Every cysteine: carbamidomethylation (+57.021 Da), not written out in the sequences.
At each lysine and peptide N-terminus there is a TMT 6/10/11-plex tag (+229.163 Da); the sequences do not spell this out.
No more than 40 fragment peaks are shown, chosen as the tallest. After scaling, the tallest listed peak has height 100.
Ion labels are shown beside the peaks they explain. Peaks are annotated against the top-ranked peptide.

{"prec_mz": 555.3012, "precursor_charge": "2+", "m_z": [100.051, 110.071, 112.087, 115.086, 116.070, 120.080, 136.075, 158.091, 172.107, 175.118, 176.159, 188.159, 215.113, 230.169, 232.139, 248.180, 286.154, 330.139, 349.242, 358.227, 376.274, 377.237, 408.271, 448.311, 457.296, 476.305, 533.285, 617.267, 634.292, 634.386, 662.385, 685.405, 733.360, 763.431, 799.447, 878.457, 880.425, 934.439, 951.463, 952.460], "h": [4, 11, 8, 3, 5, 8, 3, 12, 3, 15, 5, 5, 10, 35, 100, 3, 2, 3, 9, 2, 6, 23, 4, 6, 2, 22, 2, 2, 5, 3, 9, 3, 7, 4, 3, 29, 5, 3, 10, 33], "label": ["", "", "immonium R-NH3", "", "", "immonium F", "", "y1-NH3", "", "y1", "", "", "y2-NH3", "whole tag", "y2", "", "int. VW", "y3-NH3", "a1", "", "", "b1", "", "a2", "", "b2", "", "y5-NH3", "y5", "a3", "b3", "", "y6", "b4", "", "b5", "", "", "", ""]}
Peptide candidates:
1. FVWTDGR | 0.99
Formula: C49[13C]4H77N12[15N]O13
Precursor mass error: +0.9 ppm
Matched intensity: 73%
Bond coverage: 6 of 6
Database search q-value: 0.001
Source protein: Uncharacterized protein (NEMVEDRAFT_v1g212709, A7SIA9)
Taxon: Nematostella vectensis
Neutral mass: 1108.588 Da
Stretches of unproven order: none

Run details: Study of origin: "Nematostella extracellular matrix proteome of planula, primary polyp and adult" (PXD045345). Material from Nematostella vectensis was analysed. The study defines the extracellular matrix proteome (matrisome) of the sea anemone Nematostella vectensis and how it changes across life stages. Decellularized mesoglea from planula larvae (3 dpf), primary polyps (10 dpf) and adults was analysed in biological triplicates by TMT9plex quantitative proteomics with high pH fractionation. Sample details: material: decellularized mesoglea (extracellular matrix). Digestion: trypsin. Acquisition instrument: Q Exactive.